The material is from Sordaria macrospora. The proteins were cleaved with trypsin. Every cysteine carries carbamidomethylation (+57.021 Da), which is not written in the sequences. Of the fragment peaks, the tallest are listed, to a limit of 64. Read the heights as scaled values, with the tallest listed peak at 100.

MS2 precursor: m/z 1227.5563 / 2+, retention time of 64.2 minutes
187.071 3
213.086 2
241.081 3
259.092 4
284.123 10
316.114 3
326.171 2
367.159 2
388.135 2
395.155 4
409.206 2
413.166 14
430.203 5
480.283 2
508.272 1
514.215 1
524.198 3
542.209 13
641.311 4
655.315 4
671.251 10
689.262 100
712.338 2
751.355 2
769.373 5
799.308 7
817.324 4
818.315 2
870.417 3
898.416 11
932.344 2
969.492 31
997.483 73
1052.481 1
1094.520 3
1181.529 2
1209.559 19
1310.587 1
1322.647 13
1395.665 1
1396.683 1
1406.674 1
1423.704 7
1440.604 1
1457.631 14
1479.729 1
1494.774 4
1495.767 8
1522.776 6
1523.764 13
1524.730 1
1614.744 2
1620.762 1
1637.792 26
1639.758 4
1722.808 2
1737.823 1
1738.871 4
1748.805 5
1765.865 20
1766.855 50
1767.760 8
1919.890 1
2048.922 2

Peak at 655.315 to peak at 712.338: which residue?
Gap 57.023: glycine (G), residue mass 57.021.

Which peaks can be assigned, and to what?
689.26 y(6)
817.32 y(7) +Q
932.34 y(8) +D
1457.63 y(13)
430.20 b(4)
655.32 b(6) +PQ
712.34 b(7) +G
898.42 b(8) +W
997.48 b(9) +V
1094.52 b(10) +P
1209.56 b(11) +D
1322.65 b(12) +L
1423.70 b(13) +T
1522.78 b(14) +V
1637.79 b(15) +D
1765.87 b(16) +Q
1919.89 b(18) +PG
259.09 y(2)-18
388.14 y(3)-18
671.25 y(6)-18
799.31 y(7)-18
1440.60 y(13)-17
1406.67 b(13)-17
1620.76 b(15)-17
1748.81 b(16)-17
870.42 a(8)
969.49 a(9)
1494.77 a(14)
187.07 int(GE)
213.09 int(PD)
284.12 int(PGE)
316.11 int(GEE)
326.17 int(PDL)
413.17 int(PGEE)
542.21 int(PGEEE)
641.31 int(PDLTVD)

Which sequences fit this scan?
GSERPQGWVPDLTVDQPGEEEE
Confidence: 99%